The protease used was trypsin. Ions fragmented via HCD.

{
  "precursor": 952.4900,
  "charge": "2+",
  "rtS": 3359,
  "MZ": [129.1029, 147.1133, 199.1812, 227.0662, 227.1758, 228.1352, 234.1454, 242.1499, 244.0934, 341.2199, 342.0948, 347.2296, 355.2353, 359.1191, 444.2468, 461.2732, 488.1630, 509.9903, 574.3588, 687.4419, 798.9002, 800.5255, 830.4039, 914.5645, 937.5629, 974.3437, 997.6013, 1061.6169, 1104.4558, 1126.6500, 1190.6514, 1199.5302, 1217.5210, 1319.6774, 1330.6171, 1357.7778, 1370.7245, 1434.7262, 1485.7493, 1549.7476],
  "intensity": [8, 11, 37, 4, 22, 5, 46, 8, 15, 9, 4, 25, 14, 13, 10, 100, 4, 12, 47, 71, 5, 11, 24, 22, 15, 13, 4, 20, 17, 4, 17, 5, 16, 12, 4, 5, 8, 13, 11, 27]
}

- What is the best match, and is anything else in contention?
  LLQDDEEM[Oxidation]NILINLSK (99%)

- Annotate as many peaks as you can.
  y_1-18	129.10
y_1	147.11
a_2	199.18
b_2	227.18
int NI	228.14
y_2	234.15
int LQ	242.15
int QD	244.09
int NIL	341.22
y_3	347.23
b_3	355.24
int QDD	359.12
y_4-17	444.25
y_4	461.27
int QDDE	488.16
y_5	574.36
y_6	687.44
y_7	800.53
y_14-18^2+	830.40
y_8	914.56
y_9-64	997.60
b_9	1104.46
y_10-64	1126.65
y_10	1190.65
b_10-18	1199.53
b_11	1330.62
y_12-64	1370.72
y_12	1434.73
y_13-64	1485.75
y_13	1549.75

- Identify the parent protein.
  Dual specificity calcium/calmodulin-dependent 3',5'-cyclic nucleotide phosphodiesterase 1C (PDE1C, Q14123), residues 308 to 323.

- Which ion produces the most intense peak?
  For m/z 461.2732, the assignment is y_4: the last 4 residues (NLSK), charge 1+.